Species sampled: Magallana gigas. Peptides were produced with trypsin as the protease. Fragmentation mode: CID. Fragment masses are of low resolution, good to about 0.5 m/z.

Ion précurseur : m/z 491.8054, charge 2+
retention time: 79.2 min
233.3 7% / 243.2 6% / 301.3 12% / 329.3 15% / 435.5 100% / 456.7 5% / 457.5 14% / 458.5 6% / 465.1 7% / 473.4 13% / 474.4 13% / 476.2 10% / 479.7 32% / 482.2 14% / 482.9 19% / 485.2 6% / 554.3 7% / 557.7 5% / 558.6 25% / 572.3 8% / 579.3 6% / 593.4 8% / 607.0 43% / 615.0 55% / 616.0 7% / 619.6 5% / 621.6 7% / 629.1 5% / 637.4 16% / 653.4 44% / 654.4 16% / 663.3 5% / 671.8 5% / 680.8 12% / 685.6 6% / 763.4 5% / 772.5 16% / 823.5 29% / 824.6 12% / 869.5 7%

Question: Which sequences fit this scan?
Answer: {"IPSLNAIVR": 0.99}

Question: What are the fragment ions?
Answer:
572.3	y5
685.6	y6
772.5	y7
869.5	y8
435.5	y8 2+
554.3	y5-H2O
579.3	b6-NH3
482.9	prec-H2O 2+

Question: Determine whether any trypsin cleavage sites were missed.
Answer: No missed sites.